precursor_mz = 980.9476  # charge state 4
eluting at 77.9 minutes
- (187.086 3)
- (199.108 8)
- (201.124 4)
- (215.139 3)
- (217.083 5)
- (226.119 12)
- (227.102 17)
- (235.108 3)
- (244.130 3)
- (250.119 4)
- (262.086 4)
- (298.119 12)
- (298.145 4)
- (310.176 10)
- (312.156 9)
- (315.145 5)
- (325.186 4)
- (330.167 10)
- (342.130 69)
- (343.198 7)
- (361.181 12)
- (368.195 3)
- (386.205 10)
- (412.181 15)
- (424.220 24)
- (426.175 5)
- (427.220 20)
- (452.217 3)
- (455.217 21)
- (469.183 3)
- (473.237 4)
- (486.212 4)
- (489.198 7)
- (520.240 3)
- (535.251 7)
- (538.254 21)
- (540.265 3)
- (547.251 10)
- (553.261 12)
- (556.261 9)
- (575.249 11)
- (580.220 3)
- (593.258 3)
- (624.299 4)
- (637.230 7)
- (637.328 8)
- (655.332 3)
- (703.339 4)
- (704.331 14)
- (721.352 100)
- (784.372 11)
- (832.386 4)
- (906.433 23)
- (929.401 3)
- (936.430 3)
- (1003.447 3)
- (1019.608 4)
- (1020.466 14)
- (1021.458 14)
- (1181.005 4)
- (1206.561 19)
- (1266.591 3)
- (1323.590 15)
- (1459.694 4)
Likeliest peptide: DK(+43.01)VSLTC(+57.02)M(+15.99)ITDFFPEDITVEWQWNGQPAENYK
Certainty: unlikely, 20%
Could also be: (+43.01)-DKVSLTC(+57.02)M(+15.99)ITDFFPEDITVEWQWNGQPAENYK - unlikely, 10%
Localization is not certain.
Fragment assignments under the best match: 199.108 PE-CO internal, 201.124 SL internal, 215.139 LT internal, 217.083 TD internal, 226.119 QP internal, 227.102 PE internal, 262.086 TC(+57.02) internal, 310.176 y2, 312.156 ITD-H2O internal, 315.145 WQ internal, 330.167 ITD internal, 342.130 PED internal, 361.181 y6^2, 368.195 b3-H2O, 386.205 b3, 412.181 PAEN internal, 424.220 y3, 455.217 PEDI internal, 473.237 b4, 486.212 QWNG internal, 489.198 FPED internal, 535.251 y4-H2O, 553.261 y4, 556.261 PEDIT internal, 575.249 PAENY internal, 624.299 y5, 655.332 PEDITV internal, 703.339 y6-H2O, 704.331 y6-NH3, 721.352 y6, 832.386 y7-NH3, 906.433 y8, 1003.447 y9-NH3, 1020.466 y9, 1206.561 y10, 1323.590 b11

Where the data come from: Biological source: Homo sapiens. FLAG-M2 magnetic bead immunoprecipitation; on-bead urea denaturation, TCEP reduction, chloroacetamide alkylation, LysC/trypsin digestion, C18 stage tip cleanup (SP3 for detergent-containing samples); LC-MS/MS on Q Exactive. Conditions of this sample: strain: HUDEP-2. Protein cleavage by trypsin. Fragmentation: HCD; instrument: Q Exactive.